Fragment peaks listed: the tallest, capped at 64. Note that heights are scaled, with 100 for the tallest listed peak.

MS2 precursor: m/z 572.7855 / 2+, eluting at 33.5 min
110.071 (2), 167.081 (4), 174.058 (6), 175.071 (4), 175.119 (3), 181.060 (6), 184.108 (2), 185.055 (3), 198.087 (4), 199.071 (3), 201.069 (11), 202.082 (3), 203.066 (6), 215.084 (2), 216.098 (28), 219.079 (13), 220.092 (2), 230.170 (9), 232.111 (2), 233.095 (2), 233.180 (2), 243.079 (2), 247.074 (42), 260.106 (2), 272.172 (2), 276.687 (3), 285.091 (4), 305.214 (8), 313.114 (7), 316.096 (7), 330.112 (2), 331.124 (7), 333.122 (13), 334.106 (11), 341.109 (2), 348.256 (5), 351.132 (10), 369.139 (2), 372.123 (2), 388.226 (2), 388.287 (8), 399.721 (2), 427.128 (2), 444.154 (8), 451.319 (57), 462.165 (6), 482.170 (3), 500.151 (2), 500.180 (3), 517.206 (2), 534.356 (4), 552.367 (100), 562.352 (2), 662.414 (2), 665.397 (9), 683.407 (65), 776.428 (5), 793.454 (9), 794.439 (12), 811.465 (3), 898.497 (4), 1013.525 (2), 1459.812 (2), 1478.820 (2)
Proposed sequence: MDSQMTK[+304.2071] [0.99]
Precursor error: -2.1 ppm; Measured neutral mass: 1143.556 Da
Peak assignments:
y2: 552.367
y3: 683.407
y1: 451.319
b2: 247.074
int. SQ: 216.098
a2: 219.079
y4-NH3: 794.439
b3: 334.106
y4-H2O: 793.454
y3-H2O: 665.397
cleaved tag: 305.214
b4-H2O: 444.154
b3-H2O: 316.096
int. DSQ: 331.124
int. DSQ-H2O: 313.114
b4: 462.165
int. DS: 203.066
y5: 898.497
y2-H2O: 534.356
int. DS-CO: 175.071
int. SQ-H2O: 198.087
y4: 811.465
int. DS-H2O: 185.055
y6: 1013.525
int. QM: 260.106
int. MT: 233.095
int. MT-H2O: 215.084
int. QM-CO: 232.111

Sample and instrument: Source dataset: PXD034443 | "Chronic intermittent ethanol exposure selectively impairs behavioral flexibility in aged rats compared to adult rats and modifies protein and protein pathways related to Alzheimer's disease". The sample was taken from Rattus norvegicus. Experimental condition: material: hippocampus; time: aged (70 weeks old at start); extract: phosphopeptide enrichment; tmt mix: ethanol gavage and water gavage rats; fraction: 5. For digestion, trypsin was used. These spectra were measured on Q Exactive HF.